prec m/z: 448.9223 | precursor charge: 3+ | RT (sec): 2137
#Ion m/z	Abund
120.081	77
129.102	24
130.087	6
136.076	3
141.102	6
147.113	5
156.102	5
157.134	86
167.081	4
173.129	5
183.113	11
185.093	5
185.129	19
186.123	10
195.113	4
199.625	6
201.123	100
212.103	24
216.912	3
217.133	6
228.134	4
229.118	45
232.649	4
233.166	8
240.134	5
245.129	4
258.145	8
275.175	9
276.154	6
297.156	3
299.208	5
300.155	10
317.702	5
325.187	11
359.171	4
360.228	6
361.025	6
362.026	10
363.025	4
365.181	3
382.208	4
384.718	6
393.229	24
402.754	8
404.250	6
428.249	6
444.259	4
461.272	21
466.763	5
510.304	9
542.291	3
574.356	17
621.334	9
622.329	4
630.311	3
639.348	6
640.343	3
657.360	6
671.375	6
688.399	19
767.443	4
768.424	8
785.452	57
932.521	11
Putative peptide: ALDIFPNLGKEK (confident)
PTMs: none | Elemental formula: C62H101N15O18 | Calculated mass: 1343.7449 Da | Error: +0.1 ppm | Explained intensity: 82% | Bond coverage: 10 of 11 | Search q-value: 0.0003 | Order taken from the database: A1-L2
Matched peaks:
m/z 147.11: y1
m/z 276.15: y2
m/z 404.25: y3
m/z 461.27: y4
m/z 574.36: y5
m/z 688.40: y6
m/z 785.45: y7
m/z 393.23: y7 2+
m/z 932.52: y8
m/z 466.76: y8 2+
m/z 185.13: b2
m/z 300.16: b3
m/z 657.36: b6
m/z 129.10: y1-H2O
m/z 130.09: y1-NH3
m/z 258.15: y2-H2O
m/z 671.38: y6-NH3
m/z 767.44: y7-H2O
m/z 768.42: y7-NH3
m/z 384.72: y7-NH3 2+
m/z 639.35: b6-H2O
m/z 157.13: a2
m/z 186.12: internal GK
m/z 201.12: internal LD-CO
m/z 212.10: internal PN
m/z 217.13: internal FP-CO
m/z 228.13: internal NL
m/z 229.12: internal LD
m/z 245.13: internal FP
m/z 299.21: internal LGK
m/z 325.19: internal PNL
m/z 359.17: internal FPN
m/z 382.21: internal PNLG
m/z 428.25: internal LGKE
m/z 510.30: internal PNLGK
m/z 120.08: F immonium

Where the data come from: The study profiles surface-exposed and secreted proteins of allergenic fungal conidia by trypsin shaving, comparing the Aspergillus fumigatus surface proteome across growth temperatures and germination stages, and extends the comparison to Alternaria alternata, Penicillium rubens and Cladosporium herbarum. Experimental condition: organism: Alternaria alternata; material: resting conidia. The proteins underwent trypsin digestion. Acquisition was done on Q Exactive.